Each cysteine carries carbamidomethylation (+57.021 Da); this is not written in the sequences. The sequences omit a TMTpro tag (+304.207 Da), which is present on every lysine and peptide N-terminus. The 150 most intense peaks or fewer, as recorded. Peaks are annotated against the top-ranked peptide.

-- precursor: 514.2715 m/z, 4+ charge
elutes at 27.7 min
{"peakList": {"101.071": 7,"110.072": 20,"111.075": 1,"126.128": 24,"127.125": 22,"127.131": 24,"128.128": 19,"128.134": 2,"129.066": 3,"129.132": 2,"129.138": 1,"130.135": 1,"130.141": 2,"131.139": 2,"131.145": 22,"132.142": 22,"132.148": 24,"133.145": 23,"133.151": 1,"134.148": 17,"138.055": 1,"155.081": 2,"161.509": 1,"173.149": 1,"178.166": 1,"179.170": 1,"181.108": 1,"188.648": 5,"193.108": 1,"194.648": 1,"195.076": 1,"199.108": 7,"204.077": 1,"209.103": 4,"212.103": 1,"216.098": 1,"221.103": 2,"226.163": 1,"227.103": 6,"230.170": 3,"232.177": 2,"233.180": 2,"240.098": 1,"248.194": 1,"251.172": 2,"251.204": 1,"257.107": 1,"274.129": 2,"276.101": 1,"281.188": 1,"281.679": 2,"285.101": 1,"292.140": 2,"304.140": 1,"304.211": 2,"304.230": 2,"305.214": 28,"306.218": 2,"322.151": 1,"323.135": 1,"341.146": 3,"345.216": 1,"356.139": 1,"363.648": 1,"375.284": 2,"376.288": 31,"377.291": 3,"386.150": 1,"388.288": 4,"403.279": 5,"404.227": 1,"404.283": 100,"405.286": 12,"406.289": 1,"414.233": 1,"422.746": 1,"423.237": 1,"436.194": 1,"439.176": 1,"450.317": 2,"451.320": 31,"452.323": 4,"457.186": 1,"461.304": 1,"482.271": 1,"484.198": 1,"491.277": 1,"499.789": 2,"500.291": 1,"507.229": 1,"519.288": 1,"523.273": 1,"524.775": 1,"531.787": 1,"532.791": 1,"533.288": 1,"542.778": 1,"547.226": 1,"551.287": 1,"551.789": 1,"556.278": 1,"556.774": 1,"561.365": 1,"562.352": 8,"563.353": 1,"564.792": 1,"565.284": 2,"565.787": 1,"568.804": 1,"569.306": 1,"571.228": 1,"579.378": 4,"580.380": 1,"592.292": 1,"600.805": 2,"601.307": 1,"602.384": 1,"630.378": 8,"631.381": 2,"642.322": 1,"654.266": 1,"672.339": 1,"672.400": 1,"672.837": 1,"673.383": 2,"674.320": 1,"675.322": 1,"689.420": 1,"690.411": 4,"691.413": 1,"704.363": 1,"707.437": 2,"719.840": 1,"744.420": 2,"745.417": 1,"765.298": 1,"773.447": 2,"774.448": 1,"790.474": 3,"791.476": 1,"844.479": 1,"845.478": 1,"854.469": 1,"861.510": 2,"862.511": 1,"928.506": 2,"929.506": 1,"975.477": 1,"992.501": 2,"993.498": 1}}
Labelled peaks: 451.320 y1 | 226.163 y1^2 | 579.378 y2 | 707.437 y3 | 854.469 y4 | 531.787 y6^2 | 404.283 b1 | 630.378 b3 | 744.420 b4 | 992.501 b6 | 565.284 b7^2 | 600.805 b8^2 | 674.320 b9^2 | 561.365 y2-18 | 562.352 y2-17 | 281.679 y2-17^2 | 690.411 y3-17 | 790.474 y4-64 | 861.510 y5-64 | 499.789 y6-64^2 | 523.273 y6-17^2 | 928.506 b6-64 | 975.477 b6-17 | 556.278 b7-18^2 | 592.292 b8-17^2 | 376.288 a1 | 602.384 a3 | 181.108 HA-28 internal | 199.108 PE-28 internal | 209.103 HA internal | 216.098 NT internal | 227.103 PE internal | 257.107 M[Oxidation]H-28 internal | 276.101 M[Oxidation]Q internal | 285.101 M[Oxidation]H internal | 323.135 PEN-18 internal | 341.146 PEN internal | 356.139 M[Oxidation]HA internal | 386.150 TM[Oxidation]H internal | 457.186 TM[Oxidation]HA internal | 484.198 HAM[Oxidation]Q internal | 101.071 immonium Q | 110.072 immonium H | 305.214 whole tag | 126.128 reporter | 127.125 reporter | 127.131 reporter | 128.128 reporter | 128.134 reporter | 129.132 reporter | 129.138 reporter | 130.135 reporter | 130.141 reporter | 131.139 reporter | 131.145 reporter | 132.142 reporter | 132.148 reporter | 133.145 reporter | 133.151 reporter | 134.148 reporter | 111.075 immonium H M+1 | 306.218 whole tag M+1 | 377.291 a1 M+1 | 405.286 b1 M+1 | 406.289 b1 M+2 | 452.323 y1 M+1 | 500.291 y6-64^2 M+1 | 556.774 b7-18^2 M+1 | 563.353 y2-17 M+1 | 565.787 b7^2 M+1 | 580.380 y2 M+1 | 601.307 b8^2 M+1 | 631.381 b3 M+1 | 691.413 y3-17 M+1 | 745.417 b4 M+1 | 791.476 y4-64 M+1 | 862.511 y5-64 M+1 | 929.506 b6-64 M+1 | 993.498 b6 M+1
Best hit: VPENTM[Oxidation]HAM[Oxidation]QQK (confidence 0.99)
Calculated monoisotopic mass: 2053.0582 Da | Error: -0.6 ppm | Explained intensity: 85% | Bond coverage: 9 of 11 | Source protein: Alpha-actinin-1 (ACTN1, P12814)

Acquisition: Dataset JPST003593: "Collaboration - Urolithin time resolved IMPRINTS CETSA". This sample is of Homo sapiens origin. Conditions of this sample: strain: HEK293; material: cells; fraction: 8. The proteins underwent trypsin digestion. The instrument in this experiment was Q Exactive; ions were fragmented by HCD.